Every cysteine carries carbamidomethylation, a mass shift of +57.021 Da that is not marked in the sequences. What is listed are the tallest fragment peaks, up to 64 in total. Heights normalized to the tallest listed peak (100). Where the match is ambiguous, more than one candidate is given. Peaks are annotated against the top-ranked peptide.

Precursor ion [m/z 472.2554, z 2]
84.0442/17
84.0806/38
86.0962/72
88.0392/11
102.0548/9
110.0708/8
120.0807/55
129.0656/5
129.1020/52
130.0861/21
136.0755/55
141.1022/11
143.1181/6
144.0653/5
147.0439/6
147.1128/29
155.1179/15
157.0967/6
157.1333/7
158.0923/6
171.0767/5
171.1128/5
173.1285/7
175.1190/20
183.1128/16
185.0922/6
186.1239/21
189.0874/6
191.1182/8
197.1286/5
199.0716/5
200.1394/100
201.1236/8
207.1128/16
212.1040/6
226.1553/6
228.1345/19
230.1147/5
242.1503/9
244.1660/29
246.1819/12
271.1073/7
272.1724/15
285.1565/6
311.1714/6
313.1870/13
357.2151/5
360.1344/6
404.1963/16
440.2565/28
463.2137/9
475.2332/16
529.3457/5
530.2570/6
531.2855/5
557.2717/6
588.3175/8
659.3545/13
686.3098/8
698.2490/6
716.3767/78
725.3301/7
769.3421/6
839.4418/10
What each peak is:
y1 147.1128
y2 244.1660
y3 404.1963
y4 475.2332
y5 588.3175
y6 659.3545
y7 716.3767
b2 228.1345
b3 285.1565
y1-H2O 129.1020
y1-NH3 130.0861
y2-H2O 226.1553
a2 200.1394
internal IGA 242.1503
internal GAIA 313.1870
imm(K-NH3) 84.0806
imm(L/I) 86.0962
Candidate sequences:
1. NIGAIACPK - 0.99
Modified residues: only the fixed ones; Formula: C40H70N12O12S; Error: +0.6 ppm; Backbone bonds with an ion: 7 of 8; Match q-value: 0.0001; Source protein: Beta-carotene isomerase D27-like C-terminal domain-containing protein (KIW84_064394, A0A9D4WCL2); Order not fixed by the main ion series: N1-I2

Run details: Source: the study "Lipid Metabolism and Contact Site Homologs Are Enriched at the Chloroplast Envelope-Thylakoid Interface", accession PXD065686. This sample is of Lathyrus oleraceus origin. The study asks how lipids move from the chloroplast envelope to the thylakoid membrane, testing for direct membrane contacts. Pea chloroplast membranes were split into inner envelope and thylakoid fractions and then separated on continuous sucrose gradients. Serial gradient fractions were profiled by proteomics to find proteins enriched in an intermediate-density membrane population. Experimental condition: material: chloroplast membrane fraction; extract: sucrose gradient membrane fraction, in-gel tryptic digest. Digestion protease: trypsin. Acquisition was done on Orbitrap Eclipse.